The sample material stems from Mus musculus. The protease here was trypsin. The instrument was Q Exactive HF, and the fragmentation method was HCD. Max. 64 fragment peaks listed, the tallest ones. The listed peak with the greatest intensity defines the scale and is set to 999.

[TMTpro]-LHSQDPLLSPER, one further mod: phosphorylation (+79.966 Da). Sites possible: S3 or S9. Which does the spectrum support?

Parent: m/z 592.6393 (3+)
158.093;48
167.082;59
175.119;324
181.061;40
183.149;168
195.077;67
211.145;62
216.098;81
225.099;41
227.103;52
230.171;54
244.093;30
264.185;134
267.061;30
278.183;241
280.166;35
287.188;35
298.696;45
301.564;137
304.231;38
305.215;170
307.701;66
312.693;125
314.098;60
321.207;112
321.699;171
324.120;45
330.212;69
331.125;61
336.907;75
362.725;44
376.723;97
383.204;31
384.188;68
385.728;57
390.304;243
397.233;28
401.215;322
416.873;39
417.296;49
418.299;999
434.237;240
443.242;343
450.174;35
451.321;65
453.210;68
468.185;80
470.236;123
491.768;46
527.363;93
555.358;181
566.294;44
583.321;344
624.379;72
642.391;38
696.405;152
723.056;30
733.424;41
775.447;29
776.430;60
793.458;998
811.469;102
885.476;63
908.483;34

The signal assigned to b3++ at 321.699, b5++ at 443.242 and b5 at 885.476 is compatible with S9 and not with S3. With the modification at S9, the peptide reads [TMTpro]-LHSQDPLLS[Phospho]PER.

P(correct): 0.99
Marked peaks: y1 at 175.119; y3 at 401.215; b1 at 418.299; b2 at 555.358; b2++ at 278.183; b3 at 642.391; b3++ at 321.699; b4++ at 385.728; b5 at 885.476; b5++ at 443.242; b6++ at 491.768; y1-NH3 at 158.093; y3-H2O at 383.204; y3-NH3 at 384.188; y4-H3PO4 at 470.236; y5-H3PO4 at 583.321; y6-H3PO4 at 696.405; y7-H3PO4 at 793.458; y7-H3PO4++ at 397.233; y8-H3PO4 at 908.483; b3-H2O at 624.379; b3-H2O++ at 312.693; b4-H2O++ at 376.723; b5-H2O++ at 434.237; a1 at 390.304; a2 at 527.363; int. PL-CO at 183.149; int. PL at 211.145; int. SQ at 216.098; int. HS at 225.099; int. PE at 227.103; int. QD at 244.093; int. SQD at 331.125; int. HSQD at 468.185; intact tag at 305.215